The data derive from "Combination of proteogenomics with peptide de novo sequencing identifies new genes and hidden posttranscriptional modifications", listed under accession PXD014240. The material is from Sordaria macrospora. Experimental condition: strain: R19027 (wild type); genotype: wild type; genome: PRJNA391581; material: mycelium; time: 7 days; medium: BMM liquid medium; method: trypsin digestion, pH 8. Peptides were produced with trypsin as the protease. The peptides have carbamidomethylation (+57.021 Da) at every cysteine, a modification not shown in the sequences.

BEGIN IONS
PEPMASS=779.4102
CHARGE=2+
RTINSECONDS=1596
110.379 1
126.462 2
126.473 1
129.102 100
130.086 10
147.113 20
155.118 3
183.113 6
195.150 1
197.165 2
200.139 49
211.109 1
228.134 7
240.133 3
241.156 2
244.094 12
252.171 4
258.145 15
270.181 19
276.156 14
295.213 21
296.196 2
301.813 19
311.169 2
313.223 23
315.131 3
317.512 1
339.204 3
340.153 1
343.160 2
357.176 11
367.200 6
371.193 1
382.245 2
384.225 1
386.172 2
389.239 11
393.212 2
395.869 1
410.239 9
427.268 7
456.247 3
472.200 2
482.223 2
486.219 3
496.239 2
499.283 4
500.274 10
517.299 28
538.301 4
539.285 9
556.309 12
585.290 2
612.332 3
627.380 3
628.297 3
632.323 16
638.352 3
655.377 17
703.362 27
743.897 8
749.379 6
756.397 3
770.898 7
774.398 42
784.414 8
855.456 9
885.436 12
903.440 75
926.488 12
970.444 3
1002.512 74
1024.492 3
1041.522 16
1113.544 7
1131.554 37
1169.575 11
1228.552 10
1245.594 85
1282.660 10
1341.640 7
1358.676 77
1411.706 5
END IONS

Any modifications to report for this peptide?
No, none to report.

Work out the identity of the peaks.
147.113 y1 +K | 276.156 y2 +E | 389.239 y3 +L | 517.299 y4 +Q | 632.323 y5 +D | 703.362 y6 +A | 774.398 y7 +A | 903.440 y8 +E | 1002.512 y9 +V | 1131.554 y10 +E | 1245.594 y11 +N | 1358.676 y12 +L | 743.897 y13++ +K | 200.139 b2 +AK | 313.223 b3 +L | 427.268 b4 +N | 556.309 b5 +E | 655.377 b6 +V | 784.414 b7 +E | 855.456 b8 +A | 926.488 b9 +A | 1041.522 b10 +D | 1169.575 b11 +Q | 585.290 b11++ | 1282.660 b12 +L | 1411.706 b13 +E | 129.102 y1-H2O | 130.086 y1-NH3 | 258.145 y2-H2O | 499.283 y4-H2O | 500.274 y4-NH3 | 756.397 y7-H2O | 885.436 y8-H2O | 1113.544 y10-H2O | 1341.640 y12-NH3 | 183.113 b2-NH3 | 295.213 b3-H2O | 296.196 b3-NH3 | 410.239 b4-NH3 | 538.301 b5-H2O | 539.285 b5-NH3 | 638.352 b6-NH3 | 1024.492 b10-NH3 | 627.380 a6 | 770.898 p-NH3++ | 228.134 internal-LN | 244.094 internal-NE | 315.131 internal-ADQ | 343.160 internal-NEV | 357.176 internal-LNE | 371.193 internal-QLE | 456.247 internal-LNEV | 472.200 internal-NEVE | 486.219 internal-DQLE

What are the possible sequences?
1) AKLNEVEAADQLEK (firm, 99%)

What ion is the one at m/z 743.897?
m/z 743.897 corresponds to y13++, i.e. the last 13 residues (KLNEVEAADQLEK), charge 2+.

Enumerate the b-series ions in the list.
b2, b3, b4, b5, b6, b7, b8, b9, b10, b11, b12 and b13.

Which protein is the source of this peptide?
Probable Xaa-Pro aminopeptidase P (SMACR_08089, A0A8S8ZKU6), residues 422 to 435.

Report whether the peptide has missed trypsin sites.
The count is 1, after K2.